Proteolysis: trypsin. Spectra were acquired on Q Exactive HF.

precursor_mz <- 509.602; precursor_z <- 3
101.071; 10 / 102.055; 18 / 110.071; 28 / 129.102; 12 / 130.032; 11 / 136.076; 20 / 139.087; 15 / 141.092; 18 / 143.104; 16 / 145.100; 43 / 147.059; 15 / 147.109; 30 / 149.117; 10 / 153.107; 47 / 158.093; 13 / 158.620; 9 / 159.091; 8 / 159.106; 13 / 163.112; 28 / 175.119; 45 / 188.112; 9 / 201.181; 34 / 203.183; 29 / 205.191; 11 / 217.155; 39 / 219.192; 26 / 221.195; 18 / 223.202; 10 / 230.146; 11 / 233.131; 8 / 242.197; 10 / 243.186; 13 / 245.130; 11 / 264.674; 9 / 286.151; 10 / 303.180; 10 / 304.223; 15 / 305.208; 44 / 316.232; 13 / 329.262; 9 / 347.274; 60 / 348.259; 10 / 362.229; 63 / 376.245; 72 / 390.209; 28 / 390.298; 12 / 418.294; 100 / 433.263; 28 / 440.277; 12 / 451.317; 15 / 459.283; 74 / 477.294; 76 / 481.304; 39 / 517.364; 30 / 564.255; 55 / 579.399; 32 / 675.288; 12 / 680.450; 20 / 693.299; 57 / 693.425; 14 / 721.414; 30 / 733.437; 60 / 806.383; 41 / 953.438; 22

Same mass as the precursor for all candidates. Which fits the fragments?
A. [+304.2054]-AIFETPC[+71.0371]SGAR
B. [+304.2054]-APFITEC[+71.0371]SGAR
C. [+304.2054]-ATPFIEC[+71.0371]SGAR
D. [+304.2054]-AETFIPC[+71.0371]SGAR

The answer is C, [+304.2054]-ATPFIEC[+71.0371]SGAR.

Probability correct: 90%
What each peak is:
| m/z | ion |
|---|---|
| 102.055 | imm. E |
| 158.093 | y(1)-NH3 |
| 175.119 | y(1) |
| 286.151 | y(3)-NH3 |
| 303.180 | y(3) |
| 348.259 | a(1) |
| 376.245 | b(1) |
| 390.209 | y(4) |
| 459.283 | b(2)-H2O |
| 477.294 | b(2) |
| 564.255 | y(5) |
| 675.288 | y(6)-H2O |
| 693.299 | y(6) |
| 693.425 | a(4) |
| 721.414 | b(4) |
| 806.383 | y(7) |
| 953.438 | y(8) |